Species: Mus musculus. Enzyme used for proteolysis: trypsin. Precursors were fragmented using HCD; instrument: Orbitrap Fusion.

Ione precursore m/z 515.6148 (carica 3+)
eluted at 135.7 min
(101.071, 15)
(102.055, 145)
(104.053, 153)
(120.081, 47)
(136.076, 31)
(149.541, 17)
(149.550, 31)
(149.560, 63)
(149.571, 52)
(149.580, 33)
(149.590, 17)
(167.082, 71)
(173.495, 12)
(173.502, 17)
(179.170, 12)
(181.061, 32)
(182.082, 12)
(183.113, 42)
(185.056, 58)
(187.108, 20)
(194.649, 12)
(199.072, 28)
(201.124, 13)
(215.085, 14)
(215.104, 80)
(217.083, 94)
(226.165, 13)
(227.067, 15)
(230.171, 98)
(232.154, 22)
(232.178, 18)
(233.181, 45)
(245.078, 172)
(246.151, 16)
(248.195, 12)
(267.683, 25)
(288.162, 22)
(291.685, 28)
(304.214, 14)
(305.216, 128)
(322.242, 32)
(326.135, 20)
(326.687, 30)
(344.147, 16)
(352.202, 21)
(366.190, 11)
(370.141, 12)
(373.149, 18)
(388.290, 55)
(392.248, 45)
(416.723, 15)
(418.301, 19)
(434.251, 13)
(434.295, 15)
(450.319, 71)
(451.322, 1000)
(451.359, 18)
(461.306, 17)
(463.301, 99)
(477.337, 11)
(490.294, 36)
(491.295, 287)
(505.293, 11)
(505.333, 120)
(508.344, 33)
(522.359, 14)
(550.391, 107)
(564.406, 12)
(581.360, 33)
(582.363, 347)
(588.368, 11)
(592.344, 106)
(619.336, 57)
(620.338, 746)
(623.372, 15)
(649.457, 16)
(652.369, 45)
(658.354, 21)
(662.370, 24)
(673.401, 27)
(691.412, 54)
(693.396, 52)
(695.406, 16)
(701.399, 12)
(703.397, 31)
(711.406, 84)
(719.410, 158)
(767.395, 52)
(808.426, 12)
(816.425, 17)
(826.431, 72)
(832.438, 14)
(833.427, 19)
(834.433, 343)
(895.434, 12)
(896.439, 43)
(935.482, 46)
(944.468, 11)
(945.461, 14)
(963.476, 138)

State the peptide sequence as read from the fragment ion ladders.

For the precursor at m/z 515.6148 in charge state 3+, the neutral mass is 1543.823 Da.

y ladder (C-terminus first), start = water + proton (19.018):
y1 451.322: +432.304 = K(+304.21)
y2 582.363: +131.041 = M
y3 711.406: +129.043 = E
y4 826.431: +115.025 = D
Gap from the last y ion to MH+: 718.40 = a gap that this step does not resolve

b fragments, read from the N-terminus, starting with one proton (1.007):
b1 491.295: +490.288 = W with the terminal +304.21
b2 620.338: +129.043 = E
b3 719.410: +99.072 = V
b4 834.433: +115.023 = D
b5 963.476: +129.043 = E
Gap between the last b ion and the whole peptide (MH+, less water): 563.34 = a gap that may be K(+304.21) + M (this step gives no order)

Answer: the peptide is (tmtpro)-WEVDEMK(tmtpro), with calculated mass 1543.820 Da.

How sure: 99%
Ions assigned: 102.055 imm. E | 104.053 imm. M | 187.108 internal VD-CO | 215.104 internal VD | 217.083 internal DE-CO | 226.165 y1++ | 227.067 internal DE-H2O | 245.078 internal DE | 291.685 y2++ | 305.216 tag ion | 326.135 internal EVD-H2O | 344.147 internal EVD | 434.295 y1-NH3 | 451.322 y1 | 463.301 a1 | 491.295 b1 | 582.363 y2 | 592.344 a2 | 620.338 b2 | 691.412 a3 | 693.396 y3-H2O | 701.399 b3-H2O | 711.406 y3 | 719.410 b3 | 808.426 y4-H2O | 816.425 b4-H2O | 826.431 y4 | 834.433 b4 | 935.482 a5 | 945.461 b5-H2O | 963.476 b5